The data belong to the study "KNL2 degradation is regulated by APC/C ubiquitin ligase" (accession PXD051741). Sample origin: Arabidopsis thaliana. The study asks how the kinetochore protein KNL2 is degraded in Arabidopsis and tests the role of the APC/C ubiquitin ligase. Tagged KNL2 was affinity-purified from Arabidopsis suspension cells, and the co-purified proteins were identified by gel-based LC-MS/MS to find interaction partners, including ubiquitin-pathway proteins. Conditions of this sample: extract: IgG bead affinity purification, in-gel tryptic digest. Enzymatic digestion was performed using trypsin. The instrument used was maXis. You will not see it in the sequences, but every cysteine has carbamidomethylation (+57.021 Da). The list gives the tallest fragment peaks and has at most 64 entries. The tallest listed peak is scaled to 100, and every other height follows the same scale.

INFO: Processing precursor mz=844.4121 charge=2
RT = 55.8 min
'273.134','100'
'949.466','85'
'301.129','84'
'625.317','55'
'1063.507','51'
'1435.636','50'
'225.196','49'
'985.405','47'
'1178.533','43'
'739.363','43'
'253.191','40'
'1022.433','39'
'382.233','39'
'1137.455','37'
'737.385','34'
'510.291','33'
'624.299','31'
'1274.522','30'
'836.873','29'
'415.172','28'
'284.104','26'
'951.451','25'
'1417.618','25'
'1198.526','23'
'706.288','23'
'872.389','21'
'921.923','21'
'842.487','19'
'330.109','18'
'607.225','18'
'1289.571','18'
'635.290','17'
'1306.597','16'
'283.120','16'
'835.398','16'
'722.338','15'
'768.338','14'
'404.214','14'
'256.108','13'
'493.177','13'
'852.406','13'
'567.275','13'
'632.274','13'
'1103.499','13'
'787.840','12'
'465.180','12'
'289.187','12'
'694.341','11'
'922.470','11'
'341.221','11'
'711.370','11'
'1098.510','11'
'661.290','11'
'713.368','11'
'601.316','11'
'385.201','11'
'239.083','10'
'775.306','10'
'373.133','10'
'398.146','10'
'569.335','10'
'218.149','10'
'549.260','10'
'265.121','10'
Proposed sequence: [Delta:H(2)C(2)]-LLEQDNPDLGYDAAK
Match confidence: probable, 85%
Monoisotopic mass: 1686.8101 Da
Share of listed intensity explained: 48%
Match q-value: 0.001
Neutral mass: 1686.810 Da
Order taken from the database: L1-L2, A14-K15
Explained peaks:
218.15  y2
225.20  a2
253.19  b2
289.19  y3
373.13  internal EQD
382.23  b3
404.21  y4
510.29  b4
549.26  y5-H2O
567.28  y5
624.30  y6
625.32  b5
711.37  a6
722.34  b6-NH3
737.39  y7
739.36  b6
835.40  precursor-H2O^2+
852.41  y8
949.47  y9
951.45  b8
1063.51  y10
1178.53  y11
1289.57  y12-NH3
1306.60  y12
1417.62  y13-H2O
1435.64  y13